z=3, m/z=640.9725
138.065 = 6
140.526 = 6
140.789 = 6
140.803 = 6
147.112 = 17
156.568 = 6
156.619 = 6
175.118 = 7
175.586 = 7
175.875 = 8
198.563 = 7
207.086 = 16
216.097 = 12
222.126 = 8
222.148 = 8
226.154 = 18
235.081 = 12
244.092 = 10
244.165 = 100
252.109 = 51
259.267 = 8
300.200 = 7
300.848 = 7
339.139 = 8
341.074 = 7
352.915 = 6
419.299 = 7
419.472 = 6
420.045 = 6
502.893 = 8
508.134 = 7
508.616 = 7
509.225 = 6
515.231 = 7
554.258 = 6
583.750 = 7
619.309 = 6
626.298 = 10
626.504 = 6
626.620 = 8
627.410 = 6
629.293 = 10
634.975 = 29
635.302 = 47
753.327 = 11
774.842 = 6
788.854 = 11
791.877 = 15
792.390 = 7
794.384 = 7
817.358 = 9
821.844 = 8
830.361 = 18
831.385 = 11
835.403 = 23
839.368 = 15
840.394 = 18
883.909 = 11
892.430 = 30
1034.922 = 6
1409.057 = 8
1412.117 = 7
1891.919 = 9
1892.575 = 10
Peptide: HNSWSSSSRHPNQATPK
Conf.: almost certain
Precursor mass error: -1.6 ppm
Backbone bonds with an ion: 9 of 16
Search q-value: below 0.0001
Protein match: Enhancer of mRNA-decapping protein 3 (EDC3, Q96F86)
Location: 159-175
Order not shown by the fragments: W4-R9, P11-Q13
Labelled peaks:
m/z 147.11: y1 +K
m/z 244.17: y2 +P
m/z 791.88: y14++
m/z 835.40: y15++ +S
m/z 892.43: y16++ +N
m/z 252.11: b2 +HN
m/z 339.14: b3 +S
m/z 515.23: b9++
m/z 583.75: b10++ +H
m/z 753.33: b13++ +PNQ
m/z 788.85: b14++ +A
m/z 839.37: b15++ +T
m/z 226.15: y2-H2O
m/z 883.91: y16-NH3++
m/z 235.08: b2-NH3
m/z 830.36: b15-H2O++
m/z 634.98: p-H2O+++
m/z 635.30: p-NH3+++

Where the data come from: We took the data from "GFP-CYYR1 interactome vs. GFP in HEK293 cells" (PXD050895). Sample source (organism): Homo sapiens. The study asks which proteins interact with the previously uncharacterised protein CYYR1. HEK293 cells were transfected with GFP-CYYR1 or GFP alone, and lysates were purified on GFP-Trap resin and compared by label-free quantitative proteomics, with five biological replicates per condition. Conditions of this sample: strain: HEK293; material: cell lysate; extract: GFP-Trap affinity pull-down. Proteins were subjected to digestion with trypsin. The peptide ions were fragmented by HCD; the mass spectrometer was Q Exactive HF-X.